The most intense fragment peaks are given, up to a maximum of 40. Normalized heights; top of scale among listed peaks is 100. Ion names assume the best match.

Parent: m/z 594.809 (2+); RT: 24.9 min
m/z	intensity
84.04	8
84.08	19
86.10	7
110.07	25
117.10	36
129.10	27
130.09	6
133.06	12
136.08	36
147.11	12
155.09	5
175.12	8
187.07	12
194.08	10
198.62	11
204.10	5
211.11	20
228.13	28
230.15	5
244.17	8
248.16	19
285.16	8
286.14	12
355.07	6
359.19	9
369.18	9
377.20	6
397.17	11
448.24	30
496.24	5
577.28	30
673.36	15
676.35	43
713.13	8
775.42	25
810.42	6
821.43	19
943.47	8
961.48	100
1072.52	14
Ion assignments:
mz,ion
147.11,y1+
248.16,y2+
377.20,y3+
448.24,y4+
577.28,y5+
676.35,y6+
775.42,y7+
961.48,y9+
228.13,b2+
285.16,b3+
129.10,y1-H2O+
130.09,y1-NH3+
230.15,y2-H2O+
359.19,y3-H2O+
943.47,y9-H2O+
1072.52,y10-NH3+
211.11,b2-NH3+
397.17,b4-NH3+
496.24,b5-NH3+
187.07,internal GE
286.14,internal GEV
84.04,Imm-E-H2O
84.08,Imm-K-NH3
Suggested sequence: VQGEVVEAETK - confident, 99%
Mods: none; Molecular formula: C50H85N13O20; Calculated mass: 1187.6034 Da; Share of listed intensity explained: 67%; Cleavages seen: 9 of 10; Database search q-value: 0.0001

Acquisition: The sample was taken from Schistosoma mansoni. Sample conditions: material: esophageal fragment; time: adult, 45 days after mouse infection. Digestion of the proteins employed trypsin.